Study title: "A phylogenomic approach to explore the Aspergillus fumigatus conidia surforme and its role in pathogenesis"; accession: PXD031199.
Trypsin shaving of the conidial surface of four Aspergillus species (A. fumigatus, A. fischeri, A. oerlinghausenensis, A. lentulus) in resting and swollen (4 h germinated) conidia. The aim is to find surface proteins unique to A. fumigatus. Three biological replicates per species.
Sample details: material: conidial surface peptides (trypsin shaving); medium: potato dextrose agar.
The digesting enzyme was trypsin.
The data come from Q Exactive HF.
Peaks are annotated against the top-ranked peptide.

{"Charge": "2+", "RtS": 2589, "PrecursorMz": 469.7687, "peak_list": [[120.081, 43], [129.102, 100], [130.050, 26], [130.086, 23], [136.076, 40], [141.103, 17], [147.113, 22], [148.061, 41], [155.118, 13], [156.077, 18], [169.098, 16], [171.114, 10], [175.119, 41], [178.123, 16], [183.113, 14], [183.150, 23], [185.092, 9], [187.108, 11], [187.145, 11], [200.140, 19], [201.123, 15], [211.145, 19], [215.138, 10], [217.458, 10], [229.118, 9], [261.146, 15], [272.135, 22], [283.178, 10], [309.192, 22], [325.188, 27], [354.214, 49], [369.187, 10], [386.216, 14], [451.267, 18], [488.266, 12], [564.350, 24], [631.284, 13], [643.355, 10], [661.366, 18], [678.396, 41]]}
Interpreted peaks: 148.061 (y1), 261.146 (y2), 488.266 (y4), 283.178 (b3), 354.214 (b4), 451.267 (b5), 564.350 (b6), 678.396 (b7), 130.050 (y1-H2O), 169.098 (b2-NH3), 661.366 (b7-NH3), 325.188 (internal PLN)
Proposed sequence: KGPAPLNLE (very strong, 99%)
Modifications: none
Chemical formula: C42H71N11O13
Matched intensity: 34%
Observed mass: 937.523 Da
Cleavage: one end was not made by the enzyme
Residues whose order the peaks leave open: K1-P3